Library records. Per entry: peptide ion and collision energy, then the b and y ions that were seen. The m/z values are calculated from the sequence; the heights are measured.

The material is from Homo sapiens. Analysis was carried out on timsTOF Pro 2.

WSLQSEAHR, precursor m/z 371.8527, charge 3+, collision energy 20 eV
364.178 100 y6++
383.215 64 y3+
420.720 58 y7++
464.236 92 y8++
512.258 29 y4+
599.290 50 y5+
727.348 33 y6+

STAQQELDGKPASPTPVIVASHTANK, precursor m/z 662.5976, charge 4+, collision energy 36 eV
388.183 100 b4+
433.241 22 y4+
470.764 96 y9++
516.241 36 b5+
568.825 31 y11++
657.320 34 b13++
657.331 28 y6+
711.391 14 y14++
728.369 85 y7+
795.436 52 y16++
827.437 61 y8+
940.521 23 y9+
1039.542 50 b21++
1039.589 75 y10+
1136.642 17 y11+
1237.690 51 y12+

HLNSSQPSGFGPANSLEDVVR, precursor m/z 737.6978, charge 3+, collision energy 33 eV
539.257 76 b5+
578.801 100 y11++
617.325 83 y5+
667.316 52 b6+
730.409 65 y6+
764.369 72 b7+
772.889 80 y15++
817.441 18 y7+
908.422 78 b9+
931.484 60 y8+
1002.521 24 y9+
1055.490 48 b10+

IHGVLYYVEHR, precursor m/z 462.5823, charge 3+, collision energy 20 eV
251.150 36 b2+
308.172 33 b3+
312.178 17 y2+
342.197 35 b6++
352.180 51 y5++
407.240 23 b4+
433.711 41 y6++
441.220 71 y3+
490.253 41 y7++
520.324 63 b5+
539.788 30 y8++
540.289 64 y4+
568.298 100 y9++
636.828 30 y10++
683.388 60 b6+
703.352 50 y5+
846.451 53 b7+
866.416 30 y6+
945.519 23 b8+
1074.562 20 b9+

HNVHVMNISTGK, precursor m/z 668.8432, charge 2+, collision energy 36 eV
252.109 100 b2+
305.182 55 y3+
351.178 41 b3+
392.214 78 y4+
488.236 94 b4+
587.305 27 b5+
619.341 68 y6+
718.345 29 b6+
750.381 55 y7+
849.450 73 y8+
945.472 41 b8+
986.509 71 y9+
1032.504 16 b9+
1085.577 31 y10+

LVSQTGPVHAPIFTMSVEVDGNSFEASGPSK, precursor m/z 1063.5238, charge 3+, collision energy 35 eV
388.219 34 y4+
475.251 62 y5+
546.288 46 y6+
675.331 53 y7+
724.898 67 b14++
761.855 100 y15++
790.419 76 b15++
822.399 54 y8+
833.935 52 b16++
883.469 46 b17++
909.431 61 y9+
947.990 38 b18++
990.537 27 b10+
997.524 57 b19++
1023.474 26 y10+
1055.038 48 b20++
1080.496 50 y11+
1083.549 75 b21++
1140.570 50 b22++
1195.523 24 y12+
1322.142 43 b25++
1357.660 28 b26++
1401.176 36 b27++
1423.634 20 y14+

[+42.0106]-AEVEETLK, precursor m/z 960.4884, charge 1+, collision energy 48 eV
361.245 86 y3+
471.209 100 b4+
490.287 37 y4+
619.330 58 y5+
701.299 70 b6+
718.398 17 y6+

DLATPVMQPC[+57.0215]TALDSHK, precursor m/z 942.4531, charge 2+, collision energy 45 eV
229.118 52 b2+
300.155 61 b3+
371.204 100 y3+
401.203 100 b4+
486.231 38 y4+
498.256 46 b5+
597.324 45 b6+
599.315 40 y5+
670.352 39 y6+
771.400 24 y7+
856.423 78 b8+
1028.483 5 y9+
1156.542 41 y10+
1287.582 34 y11+
1386.650 16 y12+
1483.703 48 y13+

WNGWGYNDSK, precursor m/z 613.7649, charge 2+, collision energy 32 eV
301.130 64 b2+
358.151 72 b3+
463.215 38 y4+
626.278 49 y5+
683.299 52 y6+
926.400 94 y8+
1040.443 100 y9+

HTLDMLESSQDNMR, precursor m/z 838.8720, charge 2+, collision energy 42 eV
239.114 47 b2+
306.159 100 y2+
352.198 82 b3+
420.202 71 y3+
467.225 38 b4+
598.265 68 b5+
711.349 42 b6+
750.320 67 y6+
837.352 64 y7+
840.392 44 b7+
966.395 6 y8+
1079.479 51 y9+
1142.515 69 b10+
1210.519 51 y10+
1325.546 40 y11+
1371.584 29 b12+
1438.630 60 y12+

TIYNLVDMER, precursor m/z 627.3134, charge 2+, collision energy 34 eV
435.202 76 y3+
550.229 41 y4+
649.297 92 y5+
762.381 81 y6+
876.424 100 y7+
1039.488 55 y8+